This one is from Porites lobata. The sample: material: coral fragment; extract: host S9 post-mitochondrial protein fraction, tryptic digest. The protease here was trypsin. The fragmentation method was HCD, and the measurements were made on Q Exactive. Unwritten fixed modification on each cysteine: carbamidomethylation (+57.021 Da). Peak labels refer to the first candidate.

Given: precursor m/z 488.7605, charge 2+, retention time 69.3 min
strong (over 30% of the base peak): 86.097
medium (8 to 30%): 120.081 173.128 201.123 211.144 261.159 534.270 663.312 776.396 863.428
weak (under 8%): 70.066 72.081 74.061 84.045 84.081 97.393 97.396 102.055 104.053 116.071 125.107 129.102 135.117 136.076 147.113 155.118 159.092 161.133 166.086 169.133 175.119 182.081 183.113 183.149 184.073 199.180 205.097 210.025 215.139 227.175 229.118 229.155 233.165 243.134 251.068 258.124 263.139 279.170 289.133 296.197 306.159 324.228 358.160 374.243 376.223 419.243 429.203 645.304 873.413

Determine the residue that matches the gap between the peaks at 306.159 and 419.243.
Spacing 113.084 -> leucine or isoleucine (L/I), residue mass 113.084.

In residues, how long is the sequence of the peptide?
8 residues long.

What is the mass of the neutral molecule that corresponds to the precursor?
975.506 Da, where the mass equals 2 times (m/z − 1.00728).

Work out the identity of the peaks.
y1	175.119
y2	306.159
y3	419.243
y4	534.270
y5	663.312
y6	776.396
y7	863.428
b2	201.123
y2-17	289.133
y5-18	645.304
b2-18	183.113
b3-18	296.197
a2	173.128
internal-LE-28	215.139
internal-DI	229.118
internal-LE	243.134
internal-LED	358.160
imm E-18	84.045
imm L/I	86.097
imm E	102.055
imm M	104.053

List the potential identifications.
LSLEDIMR - firm, 99%